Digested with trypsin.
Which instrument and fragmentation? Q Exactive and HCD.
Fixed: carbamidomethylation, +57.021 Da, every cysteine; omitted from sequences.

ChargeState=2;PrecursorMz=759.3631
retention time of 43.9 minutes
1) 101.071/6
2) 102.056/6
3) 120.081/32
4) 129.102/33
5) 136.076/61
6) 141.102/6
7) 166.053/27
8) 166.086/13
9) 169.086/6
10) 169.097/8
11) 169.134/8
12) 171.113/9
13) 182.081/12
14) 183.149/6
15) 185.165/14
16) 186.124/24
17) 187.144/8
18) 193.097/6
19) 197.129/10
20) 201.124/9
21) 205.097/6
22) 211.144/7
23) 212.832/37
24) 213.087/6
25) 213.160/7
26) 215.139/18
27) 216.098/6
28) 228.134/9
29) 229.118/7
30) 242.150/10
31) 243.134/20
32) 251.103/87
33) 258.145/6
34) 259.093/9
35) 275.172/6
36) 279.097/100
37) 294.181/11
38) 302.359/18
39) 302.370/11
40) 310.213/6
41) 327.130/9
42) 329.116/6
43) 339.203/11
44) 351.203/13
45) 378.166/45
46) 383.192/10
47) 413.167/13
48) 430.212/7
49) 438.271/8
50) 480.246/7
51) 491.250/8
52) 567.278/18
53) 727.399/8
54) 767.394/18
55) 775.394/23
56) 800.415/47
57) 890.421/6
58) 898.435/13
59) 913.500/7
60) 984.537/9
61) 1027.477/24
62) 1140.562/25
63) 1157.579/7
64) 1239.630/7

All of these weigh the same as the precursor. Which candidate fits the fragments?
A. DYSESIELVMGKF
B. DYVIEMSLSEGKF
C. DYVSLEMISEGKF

Candidate B, DYVIEMSLSEGKF. The counts of b and y ions that match are 5 for A, 13 for B and 9 for C.

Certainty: 99%
Fragment ions: 102.056 [Imm-E] | 120.081 [Imm-F] | 136.076 [Imm-Y] | 166.086 [y1] | 185.165 [internal-VI-CO] | 186.124 [internal-GK] | 201.124 [internal-SL] | 213.160 [internal-VI] | 215.139 [internal-IE-CO] | 243.134 [internal-IE] | 251.103 [a2] | 279.097 [b2] | 294.181 [y2] | 351.203 [y3] | 378.166 [b3] | 480.246 [y4] | 491.250 [b4] | 567.278 [y5] | 767.394 [y7] | 898.435 [y8] | 1027.477 [y9] | 1140.562 [y10] | 1239.630 [y11]